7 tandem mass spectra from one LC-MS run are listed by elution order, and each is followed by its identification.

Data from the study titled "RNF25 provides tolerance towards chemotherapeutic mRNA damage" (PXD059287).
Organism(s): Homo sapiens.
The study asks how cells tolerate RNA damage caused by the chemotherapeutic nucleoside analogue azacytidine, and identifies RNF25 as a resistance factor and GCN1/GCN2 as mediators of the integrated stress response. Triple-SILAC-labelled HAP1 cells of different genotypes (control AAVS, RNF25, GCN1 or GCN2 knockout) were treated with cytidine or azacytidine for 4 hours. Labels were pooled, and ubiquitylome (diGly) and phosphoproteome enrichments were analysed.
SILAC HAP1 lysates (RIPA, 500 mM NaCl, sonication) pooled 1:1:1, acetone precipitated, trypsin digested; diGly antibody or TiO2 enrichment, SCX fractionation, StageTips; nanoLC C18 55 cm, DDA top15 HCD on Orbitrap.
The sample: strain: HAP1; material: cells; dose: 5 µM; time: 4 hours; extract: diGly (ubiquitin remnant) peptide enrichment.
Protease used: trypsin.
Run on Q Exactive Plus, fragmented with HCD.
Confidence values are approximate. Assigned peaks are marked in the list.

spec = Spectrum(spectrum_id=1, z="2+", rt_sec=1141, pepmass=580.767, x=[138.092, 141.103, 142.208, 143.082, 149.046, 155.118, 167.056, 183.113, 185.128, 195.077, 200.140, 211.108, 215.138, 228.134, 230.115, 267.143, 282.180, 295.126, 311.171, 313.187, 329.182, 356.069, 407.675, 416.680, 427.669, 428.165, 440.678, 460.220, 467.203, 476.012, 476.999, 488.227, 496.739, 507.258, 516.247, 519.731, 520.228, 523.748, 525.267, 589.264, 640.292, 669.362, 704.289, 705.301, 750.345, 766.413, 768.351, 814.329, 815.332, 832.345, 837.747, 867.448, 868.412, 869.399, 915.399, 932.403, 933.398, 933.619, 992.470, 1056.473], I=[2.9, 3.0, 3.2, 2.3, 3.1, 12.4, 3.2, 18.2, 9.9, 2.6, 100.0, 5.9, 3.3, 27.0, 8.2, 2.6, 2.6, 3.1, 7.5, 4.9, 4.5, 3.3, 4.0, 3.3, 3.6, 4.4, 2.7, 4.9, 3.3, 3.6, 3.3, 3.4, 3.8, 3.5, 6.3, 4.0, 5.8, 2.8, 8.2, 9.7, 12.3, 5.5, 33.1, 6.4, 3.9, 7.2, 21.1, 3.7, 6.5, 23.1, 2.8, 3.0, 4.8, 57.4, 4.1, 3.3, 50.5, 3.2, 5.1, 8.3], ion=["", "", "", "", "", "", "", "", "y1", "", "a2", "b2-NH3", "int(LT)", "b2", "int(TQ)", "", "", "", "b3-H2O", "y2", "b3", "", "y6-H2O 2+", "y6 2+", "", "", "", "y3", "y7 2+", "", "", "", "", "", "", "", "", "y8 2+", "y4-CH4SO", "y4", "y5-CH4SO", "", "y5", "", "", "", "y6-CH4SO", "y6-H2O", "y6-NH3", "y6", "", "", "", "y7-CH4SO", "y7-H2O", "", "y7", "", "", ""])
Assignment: NLTQDEM[Oxidation]QR[Label:13C(6)15N(4)]
P(correct): 99%
Modifications: oxidation on M7 and a heavy SILAC label on R9
Chemical formula: C38[13C]6H75N11[15N]4O19S
Bonds covered: 8 of 8
Organism: Homo sapiens
Order taken from the database: none

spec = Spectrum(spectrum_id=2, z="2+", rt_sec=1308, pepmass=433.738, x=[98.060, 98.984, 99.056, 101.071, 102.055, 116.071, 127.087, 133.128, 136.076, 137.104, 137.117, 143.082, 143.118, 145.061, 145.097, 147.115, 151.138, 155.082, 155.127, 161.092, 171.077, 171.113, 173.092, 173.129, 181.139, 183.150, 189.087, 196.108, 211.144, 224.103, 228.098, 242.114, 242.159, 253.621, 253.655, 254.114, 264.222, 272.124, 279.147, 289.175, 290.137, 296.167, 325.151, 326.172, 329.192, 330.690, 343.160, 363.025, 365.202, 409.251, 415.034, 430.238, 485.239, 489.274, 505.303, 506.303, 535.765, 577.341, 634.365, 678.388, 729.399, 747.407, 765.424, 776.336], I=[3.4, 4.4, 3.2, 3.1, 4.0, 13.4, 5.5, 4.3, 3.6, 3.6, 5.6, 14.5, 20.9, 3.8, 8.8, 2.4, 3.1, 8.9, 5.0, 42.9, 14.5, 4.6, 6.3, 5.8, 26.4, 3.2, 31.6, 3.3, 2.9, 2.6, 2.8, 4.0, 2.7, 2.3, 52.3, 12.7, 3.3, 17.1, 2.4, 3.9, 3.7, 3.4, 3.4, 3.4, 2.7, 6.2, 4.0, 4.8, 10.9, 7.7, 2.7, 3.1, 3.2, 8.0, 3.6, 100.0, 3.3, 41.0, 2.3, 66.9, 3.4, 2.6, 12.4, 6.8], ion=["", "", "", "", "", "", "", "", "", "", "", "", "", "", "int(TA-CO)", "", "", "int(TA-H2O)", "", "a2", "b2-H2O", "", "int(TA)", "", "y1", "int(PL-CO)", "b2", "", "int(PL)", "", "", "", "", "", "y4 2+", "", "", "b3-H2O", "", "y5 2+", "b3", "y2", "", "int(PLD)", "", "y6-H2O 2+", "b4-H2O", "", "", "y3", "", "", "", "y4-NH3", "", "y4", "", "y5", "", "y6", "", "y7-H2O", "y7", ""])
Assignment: TSTAPLDR[Label:13C(6)]
P(correct): 99%
Modifications: a heavy SILAC label on R8
Chemical formula: C29[13C]6H61N11O14
Bonds covered: 7 of 7
Organism: Homo sapiens
Order taken from the database: none

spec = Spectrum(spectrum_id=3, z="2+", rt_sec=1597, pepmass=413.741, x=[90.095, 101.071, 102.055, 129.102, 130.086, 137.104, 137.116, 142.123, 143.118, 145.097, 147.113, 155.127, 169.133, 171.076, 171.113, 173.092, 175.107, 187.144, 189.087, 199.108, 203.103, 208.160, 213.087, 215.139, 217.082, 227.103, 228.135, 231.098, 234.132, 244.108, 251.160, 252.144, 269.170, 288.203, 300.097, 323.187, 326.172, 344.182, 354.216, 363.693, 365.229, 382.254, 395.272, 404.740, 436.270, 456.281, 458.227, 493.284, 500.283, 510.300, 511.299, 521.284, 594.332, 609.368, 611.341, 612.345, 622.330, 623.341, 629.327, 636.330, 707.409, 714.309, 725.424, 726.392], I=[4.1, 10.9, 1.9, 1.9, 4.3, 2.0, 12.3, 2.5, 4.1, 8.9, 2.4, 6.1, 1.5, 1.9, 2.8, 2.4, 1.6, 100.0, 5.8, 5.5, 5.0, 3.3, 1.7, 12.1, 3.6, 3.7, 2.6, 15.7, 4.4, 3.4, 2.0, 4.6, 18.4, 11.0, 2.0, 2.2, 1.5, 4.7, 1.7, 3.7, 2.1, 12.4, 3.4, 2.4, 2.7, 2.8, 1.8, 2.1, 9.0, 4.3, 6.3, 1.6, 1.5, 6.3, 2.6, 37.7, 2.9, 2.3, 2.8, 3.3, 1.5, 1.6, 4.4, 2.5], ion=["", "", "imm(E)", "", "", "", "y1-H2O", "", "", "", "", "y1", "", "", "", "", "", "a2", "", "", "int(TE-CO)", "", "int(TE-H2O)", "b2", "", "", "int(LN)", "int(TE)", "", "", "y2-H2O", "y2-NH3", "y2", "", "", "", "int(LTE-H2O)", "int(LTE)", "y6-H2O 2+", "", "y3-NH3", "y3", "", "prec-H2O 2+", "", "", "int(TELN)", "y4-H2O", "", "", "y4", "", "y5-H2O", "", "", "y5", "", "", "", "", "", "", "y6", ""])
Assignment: TLTELNK[Label:13C(6)15N(2)]
P(correct): 99%
Modifications: a heavy SILAC label on K7
Chemical formula: C29[13C]6H63N7[15N]2O13
Bonds covered: 6 of 6
Organism: Homo sapiens
Order taken from the database: none

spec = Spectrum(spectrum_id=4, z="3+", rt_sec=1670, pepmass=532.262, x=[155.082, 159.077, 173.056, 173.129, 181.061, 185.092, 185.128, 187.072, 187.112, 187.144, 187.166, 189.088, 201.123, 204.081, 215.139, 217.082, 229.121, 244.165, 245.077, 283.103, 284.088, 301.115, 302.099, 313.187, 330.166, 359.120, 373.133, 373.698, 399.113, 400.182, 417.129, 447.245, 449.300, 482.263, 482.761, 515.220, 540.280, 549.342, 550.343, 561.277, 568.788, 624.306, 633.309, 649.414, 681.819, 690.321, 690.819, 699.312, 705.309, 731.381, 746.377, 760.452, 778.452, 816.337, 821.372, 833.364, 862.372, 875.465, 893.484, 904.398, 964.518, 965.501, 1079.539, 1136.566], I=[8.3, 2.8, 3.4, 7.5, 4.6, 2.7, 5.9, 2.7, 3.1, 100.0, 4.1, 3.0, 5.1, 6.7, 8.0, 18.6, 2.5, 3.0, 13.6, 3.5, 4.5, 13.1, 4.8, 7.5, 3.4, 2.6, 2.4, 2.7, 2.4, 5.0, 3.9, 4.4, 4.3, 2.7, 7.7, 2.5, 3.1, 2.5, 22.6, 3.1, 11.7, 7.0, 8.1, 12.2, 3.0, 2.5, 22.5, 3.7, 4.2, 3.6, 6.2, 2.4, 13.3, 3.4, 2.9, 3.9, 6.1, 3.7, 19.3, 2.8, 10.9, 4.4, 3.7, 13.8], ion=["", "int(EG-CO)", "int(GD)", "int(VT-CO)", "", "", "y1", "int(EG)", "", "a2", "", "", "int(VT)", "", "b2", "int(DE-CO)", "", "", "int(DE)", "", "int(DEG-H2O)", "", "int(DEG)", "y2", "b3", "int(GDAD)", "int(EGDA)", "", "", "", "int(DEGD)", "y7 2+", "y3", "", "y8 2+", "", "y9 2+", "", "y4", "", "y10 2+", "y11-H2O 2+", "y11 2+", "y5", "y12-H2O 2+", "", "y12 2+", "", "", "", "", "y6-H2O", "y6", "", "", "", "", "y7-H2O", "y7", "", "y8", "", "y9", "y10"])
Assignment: TIDEGDADEVTK[Label:13C(6)15N(2)]QR[Label:13C(6)15N(4)]
P(correct): 99%
Modifications: a heavy SILAC label on K12 and a heavy SILAC label on R14
Chemical formula: C51[13C]12H105N13[15N]6O28
Bonds covered: 12 of 13
Organism: Homo sapiens
Order taken from the database: T1-I2

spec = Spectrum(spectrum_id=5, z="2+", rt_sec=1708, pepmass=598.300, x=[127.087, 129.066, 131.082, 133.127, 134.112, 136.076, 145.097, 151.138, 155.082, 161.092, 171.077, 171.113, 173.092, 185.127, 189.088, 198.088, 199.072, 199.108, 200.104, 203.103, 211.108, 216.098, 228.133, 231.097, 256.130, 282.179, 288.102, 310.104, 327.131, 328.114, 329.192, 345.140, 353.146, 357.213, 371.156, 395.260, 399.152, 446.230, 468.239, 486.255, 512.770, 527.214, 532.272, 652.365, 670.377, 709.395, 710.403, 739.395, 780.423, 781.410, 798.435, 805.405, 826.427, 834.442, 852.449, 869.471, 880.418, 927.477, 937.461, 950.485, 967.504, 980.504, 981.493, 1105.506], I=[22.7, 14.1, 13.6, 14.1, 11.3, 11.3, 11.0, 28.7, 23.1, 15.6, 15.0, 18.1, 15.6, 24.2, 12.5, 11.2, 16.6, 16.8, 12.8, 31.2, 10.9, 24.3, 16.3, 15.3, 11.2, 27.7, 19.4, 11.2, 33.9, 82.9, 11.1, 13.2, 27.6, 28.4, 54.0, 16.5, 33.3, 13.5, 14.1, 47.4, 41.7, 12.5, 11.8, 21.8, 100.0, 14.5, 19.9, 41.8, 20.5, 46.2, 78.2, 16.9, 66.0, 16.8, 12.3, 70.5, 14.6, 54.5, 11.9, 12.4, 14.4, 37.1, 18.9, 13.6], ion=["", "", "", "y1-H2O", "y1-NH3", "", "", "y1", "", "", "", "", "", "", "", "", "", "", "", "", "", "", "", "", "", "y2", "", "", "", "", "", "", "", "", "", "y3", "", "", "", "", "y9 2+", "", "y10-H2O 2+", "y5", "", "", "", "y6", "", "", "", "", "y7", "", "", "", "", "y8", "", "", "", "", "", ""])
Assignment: GGGPTSSEQIMK[Label:2H(4)]
P(correct): 99%
Modifications: a SILAC label on K12
Chemical formula: C48H78[2H]4N14O19S
Bonds covered: 8 of 11
Organism: Homo sapiens
Order taken from the database: E8-Q9

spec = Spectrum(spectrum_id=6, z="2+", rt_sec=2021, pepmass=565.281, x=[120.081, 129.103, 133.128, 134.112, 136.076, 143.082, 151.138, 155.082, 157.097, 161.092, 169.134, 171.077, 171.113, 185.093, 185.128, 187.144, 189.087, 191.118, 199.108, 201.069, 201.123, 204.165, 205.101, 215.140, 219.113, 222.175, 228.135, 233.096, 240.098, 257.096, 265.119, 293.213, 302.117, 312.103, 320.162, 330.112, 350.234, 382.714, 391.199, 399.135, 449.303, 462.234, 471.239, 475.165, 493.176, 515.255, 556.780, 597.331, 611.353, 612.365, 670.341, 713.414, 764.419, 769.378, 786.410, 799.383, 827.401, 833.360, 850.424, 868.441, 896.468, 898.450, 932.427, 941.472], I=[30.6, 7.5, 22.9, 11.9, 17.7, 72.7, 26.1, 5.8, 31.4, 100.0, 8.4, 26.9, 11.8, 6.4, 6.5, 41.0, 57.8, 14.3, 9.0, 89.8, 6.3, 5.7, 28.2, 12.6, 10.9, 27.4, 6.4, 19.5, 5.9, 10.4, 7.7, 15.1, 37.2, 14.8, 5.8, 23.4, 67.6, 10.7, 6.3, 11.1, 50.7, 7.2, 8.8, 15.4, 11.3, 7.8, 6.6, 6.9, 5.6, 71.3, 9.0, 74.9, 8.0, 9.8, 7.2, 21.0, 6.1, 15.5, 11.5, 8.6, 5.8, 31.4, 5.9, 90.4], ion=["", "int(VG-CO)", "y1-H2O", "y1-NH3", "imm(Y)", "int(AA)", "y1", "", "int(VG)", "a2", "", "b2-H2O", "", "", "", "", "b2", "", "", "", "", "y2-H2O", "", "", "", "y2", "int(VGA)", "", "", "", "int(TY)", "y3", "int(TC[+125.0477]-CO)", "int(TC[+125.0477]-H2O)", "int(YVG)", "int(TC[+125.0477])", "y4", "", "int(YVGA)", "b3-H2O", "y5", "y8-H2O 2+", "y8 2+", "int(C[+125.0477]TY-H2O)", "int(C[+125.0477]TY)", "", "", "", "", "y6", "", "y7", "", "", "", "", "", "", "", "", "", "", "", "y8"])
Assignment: STC[+125.0477]TYVGAAK[+4.0251]
P(correct): 90%

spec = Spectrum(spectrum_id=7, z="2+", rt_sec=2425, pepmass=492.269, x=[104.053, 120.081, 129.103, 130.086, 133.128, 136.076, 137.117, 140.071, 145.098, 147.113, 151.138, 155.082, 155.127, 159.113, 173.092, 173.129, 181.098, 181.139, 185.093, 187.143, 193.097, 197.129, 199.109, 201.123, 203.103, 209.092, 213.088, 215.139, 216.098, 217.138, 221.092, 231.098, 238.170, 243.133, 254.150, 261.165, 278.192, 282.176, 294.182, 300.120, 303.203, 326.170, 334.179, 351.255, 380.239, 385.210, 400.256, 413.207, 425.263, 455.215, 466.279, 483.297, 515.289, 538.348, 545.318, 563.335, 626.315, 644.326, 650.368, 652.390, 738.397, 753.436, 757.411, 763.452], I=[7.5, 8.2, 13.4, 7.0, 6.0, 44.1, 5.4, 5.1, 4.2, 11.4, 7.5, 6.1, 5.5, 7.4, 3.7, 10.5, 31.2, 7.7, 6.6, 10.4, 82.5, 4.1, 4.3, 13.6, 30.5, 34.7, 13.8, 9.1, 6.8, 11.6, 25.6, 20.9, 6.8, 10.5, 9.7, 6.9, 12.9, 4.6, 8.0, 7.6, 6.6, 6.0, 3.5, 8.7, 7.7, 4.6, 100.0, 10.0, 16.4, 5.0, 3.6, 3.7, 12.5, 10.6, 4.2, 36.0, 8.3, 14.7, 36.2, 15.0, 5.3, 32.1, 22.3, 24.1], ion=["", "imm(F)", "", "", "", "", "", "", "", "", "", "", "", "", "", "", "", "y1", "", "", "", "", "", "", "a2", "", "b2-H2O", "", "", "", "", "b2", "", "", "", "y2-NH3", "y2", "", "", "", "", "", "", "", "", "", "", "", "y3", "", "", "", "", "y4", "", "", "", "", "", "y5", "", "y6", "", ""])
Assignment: TETNIFPR[Label:13C(6)]
P(correct): 99%
Modifications: a heavy SILAC label on R8
Chemical formula: C37[13C]6H68N12O14
Bonds covered: 6 of 7
Organism: Homo sapiens
Order taken from the database: T1-E2